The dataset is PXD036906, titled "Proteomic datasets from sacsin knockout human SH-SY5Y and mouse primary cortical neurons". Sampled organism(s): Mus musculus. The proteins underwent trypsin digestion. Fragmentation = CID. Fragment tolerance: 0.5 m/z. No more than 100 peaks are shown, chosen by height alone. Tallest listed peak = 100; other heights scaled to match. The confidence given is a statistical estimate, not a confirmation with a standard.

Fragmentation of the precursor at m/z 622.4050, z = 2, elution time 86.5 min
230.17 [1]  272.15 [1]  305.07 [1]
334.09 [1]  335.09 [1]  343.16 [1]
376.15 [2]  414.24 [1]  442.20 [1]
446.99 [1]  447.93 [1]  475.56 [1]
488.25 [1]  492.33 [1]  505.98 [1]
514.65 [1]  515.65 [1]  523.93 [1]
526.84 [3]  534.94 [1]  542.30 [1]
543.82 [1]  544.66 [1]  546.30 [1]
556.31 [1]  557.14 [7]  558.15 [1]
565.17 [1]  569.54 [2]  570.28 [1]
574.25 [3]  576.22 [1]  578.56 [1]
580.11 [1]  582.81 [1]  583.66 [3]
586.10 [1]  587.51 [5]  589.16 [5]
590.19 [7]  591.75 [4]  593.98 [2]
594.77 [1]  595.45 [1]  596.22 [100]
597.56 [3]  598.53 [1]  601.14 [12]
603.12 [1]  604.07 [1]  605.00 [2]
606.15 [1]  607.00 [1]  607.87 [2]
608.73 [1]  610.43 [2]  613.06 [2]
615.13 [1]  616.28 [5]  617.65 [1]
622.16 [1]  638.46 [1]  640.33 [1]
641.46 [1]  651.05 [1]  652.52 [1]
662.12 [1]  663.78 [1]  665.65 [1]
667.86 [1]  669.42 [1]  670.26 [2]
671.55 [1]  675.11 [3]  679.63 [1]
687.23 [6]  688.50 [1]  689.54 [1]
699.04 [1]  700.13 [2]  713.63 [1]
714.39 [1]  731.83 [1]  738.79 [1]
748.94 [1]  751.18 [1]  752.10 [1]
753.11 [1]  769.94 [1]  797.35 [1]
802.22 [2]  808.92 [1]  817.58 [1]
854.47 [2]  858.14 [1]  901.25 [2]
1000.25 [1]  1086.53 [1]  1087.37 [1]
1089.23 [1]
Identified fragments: y1 +K[+229.1629] (376.15); y3 +PT (574.25); y4 +I (687.23)
Possible peptides:
  [+229.1629]-IVDIPTK[+229.1629] 90%
Modified residues: a TMT 6/10/11-plex tag on the N-terminus and a TMT 6/10/11-plex tag on K7; Formula: C52[13C]8H104N10[15N]2O15; Monoisotopic mass: 1242.7953 Da; Precursor mass error: +0.1 ppm; Explained intensity: 5%; Bond coverage: 3 of 6; Source protein: 2-phosphoxylose phosphatase 1 (Pxylp1, Q8BHA9); Neutral mass: 1242.795 Da; Order not shown by the fragments: I1-D3, P5-T6